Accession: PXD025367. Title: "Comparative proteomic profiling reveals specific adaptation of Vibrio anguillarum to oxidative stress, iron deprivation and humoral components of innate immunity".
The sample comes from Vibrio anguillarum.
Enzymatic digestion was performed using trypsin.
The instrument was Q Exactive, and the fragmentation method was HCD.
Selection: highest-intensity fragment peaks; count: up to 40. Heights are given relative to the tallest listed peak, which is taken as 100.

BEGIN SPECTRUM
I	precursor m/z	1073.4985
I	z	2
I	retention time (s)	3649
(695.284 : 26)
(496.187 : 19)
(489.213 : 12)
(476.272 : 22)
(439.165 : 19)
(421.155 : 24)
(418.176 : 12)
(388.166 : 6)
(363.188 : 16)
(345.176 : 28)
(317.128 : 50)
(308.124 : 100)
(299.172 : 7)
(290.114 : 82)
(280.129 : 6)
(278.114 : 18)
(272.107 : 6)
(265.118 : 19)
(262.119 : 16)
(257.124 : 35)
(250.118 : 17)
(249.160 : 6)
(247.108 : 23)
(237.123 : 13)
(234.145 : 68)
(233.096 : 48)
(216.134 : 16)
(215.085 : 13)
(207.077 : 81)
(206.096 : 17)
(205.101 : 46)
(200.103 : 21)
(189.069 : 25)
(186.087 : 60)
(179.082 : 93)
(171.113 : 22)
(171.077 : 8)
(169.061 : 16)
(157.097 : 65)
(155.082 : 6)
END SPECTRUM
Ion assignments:
  234.145 y2 +SK
  363.188 y3 +E
  476.272 y4 +L
  207.077 b1 +(+43.01)-Y
  308.124 b2 +T
  439.165 b3 +M
  496.187 b4 +G
  695.284 b6 +QA
  216.134 y2-H2O
  345.176 y3-H2O
  290.114 b2-H2O
  421.155 b3-H2O
  179.082 a1
  280.129 a2
  171.113 internal-AV
  186.087 internal-GQ
  189.069 internal-MG
  200.103 internal-QA
  205.101 internal-TM-CO
  215.085 internal-TM-H2O
  233.096 internal-TM
  237.123 internal-TY-CO
  247.108 internal-TY-H2O
  250.118 internal-YN-CO
  257.124 internal-GQA
  265.118 internal-TY
  278.114 internal-YN
  299.172 internal-QAV
  317.128 internal-MGQ
  388.166 internal-MGQA
  418.176 internal-TMGQ
Peptide: (+43.01)-YTMGQAVFTSTYNYLESK 40%